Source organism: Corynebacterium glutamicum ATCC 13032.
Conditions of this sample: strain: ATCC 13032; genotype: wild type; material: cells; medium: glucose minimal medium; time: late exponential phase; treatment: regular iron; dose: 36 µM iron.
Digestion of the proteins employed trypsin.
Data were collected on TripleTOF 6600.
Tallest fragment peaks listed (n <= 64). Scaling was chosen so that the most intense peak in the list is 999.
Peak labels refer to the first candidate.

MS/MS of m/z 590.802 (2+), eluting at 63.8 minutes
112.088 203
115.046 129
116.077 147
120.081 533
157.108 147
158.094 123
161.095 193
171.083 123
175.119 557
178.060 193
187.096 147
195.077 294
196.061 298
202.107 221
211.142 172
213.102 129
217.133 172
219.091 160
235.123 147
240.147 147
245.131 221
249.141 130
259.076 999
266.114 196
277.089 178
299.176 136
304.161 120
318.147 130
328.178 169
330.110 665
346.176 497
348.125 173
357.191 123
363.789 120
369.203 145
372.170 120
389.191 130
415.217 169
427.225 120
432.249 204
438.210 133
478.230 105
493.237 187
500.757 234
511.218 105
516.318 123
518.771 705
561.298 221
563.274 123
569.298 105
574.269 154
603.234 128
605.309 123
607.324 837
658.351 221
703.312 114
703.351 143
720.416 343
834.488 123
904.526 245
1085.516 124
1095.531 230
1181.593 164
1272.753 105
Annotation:
b2-H2O	259.076
y5	607.324
b3-H2O	330.110
y1	175.119
immonium F	120.081
y3-NH3	346.176
y6	720.416
y8	904.526
immonium R-NH3	112.088
y4-NH3	493.237
b2	277.089
b3	348.125
y1-H2O	157.108
y1-NH3	158.094
y5(2+)	304.161
Peptide: EM(+15.99)ALLPFTSR
Posterior probability: 99%
Modified residues: oxidation on M2
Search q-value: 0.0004
Source protein: Small ribosomal subunit protein bS18 (rpsR, P66455)
Position in protein: 74-83
Taxon: Corynebacterium glutamicum
Measured neutral mass: 1179.589 Da
Residues the ladder does not order: E1-M2, P6-S9